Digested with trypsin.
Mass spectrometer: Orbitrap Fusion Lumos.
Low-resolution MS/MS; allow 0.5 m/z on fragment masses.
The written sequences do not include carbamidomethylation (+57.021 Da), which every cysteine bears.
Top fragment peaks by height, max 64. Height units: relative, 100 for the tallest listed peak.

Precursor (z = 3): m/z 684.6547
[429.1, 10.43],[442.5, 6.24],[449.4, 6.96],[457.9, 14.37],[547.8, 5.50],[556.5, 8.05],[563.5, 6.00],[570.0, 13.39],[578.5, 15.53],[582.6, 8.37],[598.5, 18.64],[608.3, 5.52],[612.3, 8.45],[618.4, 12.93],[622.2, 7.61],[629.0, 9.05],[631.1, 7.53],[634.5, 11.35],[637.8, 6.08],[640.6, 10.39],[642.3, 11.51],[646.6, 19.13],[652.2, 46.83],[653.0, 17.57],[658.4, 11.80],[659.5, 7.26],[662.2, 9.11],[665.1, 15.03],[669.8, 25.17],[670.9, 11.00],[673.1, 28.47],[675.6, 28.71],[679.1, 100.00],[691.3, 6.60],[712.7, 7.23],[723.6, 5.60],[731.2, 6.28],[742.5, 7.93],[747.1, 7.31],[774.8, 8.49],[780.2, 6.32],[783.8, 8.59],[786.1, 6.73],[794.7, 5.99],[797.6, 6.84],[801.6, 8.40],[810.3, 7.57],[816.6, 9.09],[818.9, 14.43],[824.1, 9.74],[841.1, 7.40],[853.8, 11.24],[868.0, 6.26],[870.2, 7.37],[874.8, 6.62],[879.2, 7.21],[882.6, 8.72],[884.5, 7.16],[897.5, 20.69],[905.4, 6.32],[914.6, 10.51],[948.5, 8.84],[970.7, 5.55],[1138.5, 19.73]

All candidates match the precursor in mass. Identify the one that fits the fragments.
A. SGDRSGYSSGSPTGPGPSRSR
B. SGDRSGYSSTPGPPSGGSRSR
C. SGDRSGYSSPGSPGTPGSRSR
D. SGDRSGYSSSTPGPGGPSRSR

The answer is C, SGDRSGYSSPGSPGTPGSRSR. b and y ions matched: 15 for A, 11 for B, 17 for C and 12 for D.

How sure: confident, 99%
Fragment ions:
- 457.9: y9++
- 570.0: b12++
- 578.5: y12++
- 618.4: b13++
- 642.3: y6-NH3
- 679.1: precursor-H2O+++
- 742.5: y7-H2O
- 747.1: y15++
- 774.8: b17++
- 818.9: y17++
- 914.6: y9
- 1138.5: b12